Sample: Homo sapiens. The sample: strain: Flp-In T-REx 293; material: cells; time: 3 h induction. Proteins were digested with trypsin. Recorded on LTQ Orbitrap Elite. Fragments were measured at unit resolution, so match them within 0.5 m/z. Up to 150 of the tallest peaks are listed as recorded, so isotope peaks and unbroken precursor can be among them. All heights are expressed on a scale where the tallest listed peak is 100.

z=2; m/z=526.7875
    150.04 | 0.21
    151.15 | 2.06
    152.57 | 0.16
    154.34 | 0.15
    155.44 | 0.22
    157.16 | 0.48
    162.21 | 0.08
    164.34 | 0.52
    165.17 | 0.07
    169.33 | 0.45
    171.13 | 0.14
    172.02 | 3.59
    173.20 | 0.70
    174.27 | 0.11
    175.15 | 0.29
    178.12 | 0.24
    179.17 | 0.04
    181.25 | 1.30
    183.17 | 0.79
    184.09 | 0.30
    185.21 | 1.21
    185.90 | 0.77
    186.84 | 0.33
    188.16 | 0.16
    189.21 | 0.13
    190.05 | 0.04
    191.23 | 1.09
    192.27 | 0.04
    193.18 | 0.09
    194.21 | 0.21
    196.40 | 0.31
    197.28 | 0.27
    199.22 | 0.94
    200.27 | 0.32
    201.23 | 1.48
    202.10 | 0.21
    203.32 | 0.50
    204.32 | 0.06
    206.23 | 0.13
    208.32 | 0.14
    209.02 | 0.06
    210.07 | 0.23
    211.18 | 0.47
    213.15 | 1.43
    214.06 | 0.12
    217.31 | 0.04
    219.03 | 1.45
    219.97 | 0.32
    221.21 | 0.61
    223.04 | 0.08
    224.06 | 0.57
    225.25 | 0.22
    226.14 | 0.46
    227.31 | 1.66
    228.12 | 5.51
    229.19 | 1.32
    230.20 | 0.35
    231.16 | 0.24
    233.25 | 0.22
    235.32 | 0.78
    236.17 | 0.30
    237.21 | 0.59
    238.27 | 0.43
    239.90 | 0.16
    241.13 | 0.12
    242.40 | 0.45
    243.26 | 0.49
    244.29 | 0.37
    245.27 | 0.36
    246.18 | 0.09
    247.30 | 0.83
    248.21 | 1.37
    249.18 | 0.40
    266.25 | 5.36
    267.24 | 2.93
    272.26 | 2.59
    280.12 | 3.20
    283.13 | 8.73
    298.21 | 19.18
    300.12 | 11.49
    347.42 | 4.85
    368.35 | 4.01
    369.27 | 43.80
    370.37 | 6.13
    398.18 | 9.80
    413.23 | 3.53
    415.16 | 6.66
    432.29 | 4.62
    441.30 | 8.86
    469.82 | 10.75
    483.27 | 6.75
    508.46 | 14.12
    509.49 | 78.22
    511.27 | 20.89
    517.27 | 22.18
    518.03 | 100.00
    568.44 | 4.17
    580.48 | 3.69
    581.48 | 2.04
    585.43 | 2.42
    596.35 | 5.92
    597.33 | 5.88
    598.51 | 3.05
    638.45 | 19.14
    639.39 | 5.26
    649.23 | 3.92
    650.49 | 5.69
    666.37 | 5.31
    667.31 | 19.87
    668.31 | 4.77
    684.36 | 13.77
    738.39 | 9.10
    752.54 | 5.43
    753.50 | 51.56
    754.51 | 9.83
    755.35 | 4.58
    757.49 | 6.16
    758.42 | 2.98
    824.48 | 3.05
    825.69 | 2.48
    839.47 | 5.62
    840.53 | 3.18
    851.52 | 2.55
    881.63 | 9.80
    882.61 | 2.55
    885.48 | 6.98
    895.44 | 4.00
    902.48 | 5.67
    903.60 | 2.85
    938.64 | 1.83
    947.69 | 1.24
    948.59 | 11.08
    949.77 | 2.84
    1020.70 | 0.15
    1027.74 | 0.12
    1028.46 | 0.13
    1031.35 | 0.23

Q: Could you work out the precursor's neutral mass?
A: Computed: 1051.560 Da. Method: (m/z − 1.00728) × 2.

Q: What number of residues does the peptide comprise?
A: It has 10 residues.

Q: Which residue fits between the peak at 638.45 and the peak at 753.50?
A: The gap amounts to 115.05; the matching residue is aspartate (D) at residue mass 115.03.

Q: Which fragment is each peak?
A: 151.15 (y1) | 172.02 (b2) | 272.26 (a3) | 280.12 (y2-18) | 283.13 (b3-17) | 298.21 (y2) | 300.12 (b3) | 369.27 (y3) | 370.37 (y3+i) | 398.18 (b4-17) | 415.16 (b4) | 441.30 (y8^2) | 469.82 (y9^2) | 511.27 (b5-17) | 518.03 (prec-18^2) | 585.43 (b6) | 638.45 (y6) | 639.39 (y6+i) | 666.37 (b7-18) | 667.31 (b7-17) | 668.31 (b7-17+i) | 684.36 (b7) | 738.39 (b8-17) | 753.50 (y7) | 754.51 (y7+i) | 755.35 (b8) | 881.63 (y8) | 882.61 (y8+i) | 885.48 (b9-17) | 902.48 (b9) | 903.60 (b9+i)

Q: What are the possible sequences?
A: NGQDLGVAFK[Label:2H(4)], probability 99%

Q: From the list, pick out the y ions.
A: y1, y2, y3, y6, y7, y8 and y9.

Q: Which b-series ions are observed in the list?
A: b2, b3, b4, b6, b7, b8 and b9.

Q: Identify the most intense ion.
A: m/z 518.03 corresponds to prec-18^2, i.e. the whole peptide after loss of water.